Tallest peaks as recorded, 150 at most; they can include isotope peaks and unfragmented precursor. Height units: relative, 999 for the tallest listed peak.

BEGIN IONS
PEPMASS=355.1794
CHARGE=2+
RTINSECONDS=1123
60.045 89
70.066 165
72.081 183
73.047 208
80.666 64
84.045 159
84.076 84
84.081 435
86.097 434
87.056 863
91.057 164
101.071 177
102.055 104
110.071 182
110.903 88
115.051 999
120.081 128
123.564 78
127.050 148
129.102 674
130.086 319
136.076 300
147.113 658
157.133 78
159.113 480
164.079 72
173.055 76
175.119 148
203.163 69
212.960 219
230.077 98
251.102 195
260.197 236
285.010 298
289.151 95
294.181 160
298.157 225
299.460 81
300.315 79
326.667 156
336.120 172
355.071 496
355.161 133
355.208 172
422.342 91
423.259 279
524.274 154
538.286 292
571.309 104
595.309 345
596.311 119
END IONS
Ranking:
1. GGGDYLK | very high
Monoisotopic mass: 708.3443 Da; Explained intensity: 57%; Cleavages seen: 6 of 6; Precursor neutral mass: 708.344 Da; Residues the ladder does not order: none
What each peak is:
- y1, 147.113
- y2, 260.197
- y3, 423.259
- y4, 538.286
- y5, 595.309
- y5^2, 298.157
- y6^2, 326.667
- b2, 115.051
- y1-H2O, 129.102
- y1-NH3, 130.086
- y5-H2O^2, 289.151
- a2, 87.056
- internal GD, 173.055
- internal GGD, 230.077
- internal GDY, 336.120
- immonium K-NH3, 84.081
- immonium L/I, 86.097
- immonium Y, 136.076
- y5 iso1, 596.311

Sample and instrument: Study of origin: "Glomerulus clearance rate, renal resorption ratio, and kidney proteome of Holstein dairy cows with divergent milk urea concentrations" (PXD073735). The sample was prepared from Bos taurus. Sample details: strain: German Holstein; material: kidney cortex and medulla; medium: total mixed ration, 15% crude protein. The protease used was trypsin. These spectra were measured on Q Exactive HF.